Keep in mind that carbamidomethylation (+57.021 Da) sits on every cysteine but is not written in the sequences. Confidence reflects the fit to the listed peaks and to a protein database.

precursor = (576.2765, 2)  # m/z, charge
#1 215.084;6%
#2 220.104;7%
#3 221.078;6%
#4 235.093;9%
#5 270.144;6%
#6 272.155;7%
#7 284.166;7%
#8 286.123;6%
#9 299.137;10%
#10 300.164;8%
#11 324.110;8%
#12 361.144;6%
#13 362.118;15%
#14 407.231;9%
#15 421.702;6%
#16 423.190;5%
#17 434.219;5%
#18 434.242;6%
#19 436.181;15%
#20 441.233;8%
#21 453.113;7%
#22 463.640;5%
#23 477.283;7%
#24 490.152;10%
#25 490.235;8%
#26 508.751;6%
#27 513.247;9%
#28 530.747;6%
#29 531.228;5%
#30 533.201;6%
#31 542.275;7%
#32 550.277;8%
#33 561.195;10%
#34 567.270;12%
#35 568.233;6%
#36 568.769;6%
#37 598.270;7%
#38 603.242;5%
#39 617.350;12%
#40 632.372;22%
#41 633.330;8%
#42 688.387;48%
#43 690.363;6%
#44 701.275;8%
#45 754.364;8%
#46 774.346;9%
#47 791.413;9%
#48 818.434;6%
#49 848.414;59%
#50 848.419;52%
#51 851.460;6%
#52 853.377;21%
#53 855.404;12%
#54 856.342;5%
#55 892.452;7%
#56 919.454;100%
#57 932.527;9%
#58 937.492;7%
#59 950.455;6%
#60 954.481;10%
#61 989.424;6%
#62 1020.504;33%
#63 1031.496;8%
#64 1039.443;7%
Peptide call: MTACAEEVLK - very high, 99%
Elemental formula: C47H82N12O17S2
Share of listed intensity explained: 35%
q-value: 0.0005
Observed mass: 1150.538 Da
Stretches of unproven order: E6-K10
Fragment matches:
ion	m/z
b2-H2O	215.084
b3-H2O	286.123
parent-H2O 2+	567.270
y5	617.350
y6	688.387
y7	848.419
y8	919.454
y9	1020.504

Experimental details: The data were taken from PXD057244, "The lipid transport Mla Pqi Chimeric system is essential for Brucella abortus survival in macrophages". Taxon: Brucella abortus. Recorded for this sample: material: cell lysate; extract: Strep-tag affinity pull-down of MpcA (MagStrep XT beads). Proteins were subjected to digestion with trypsin. Recorded on timsTOF Pro.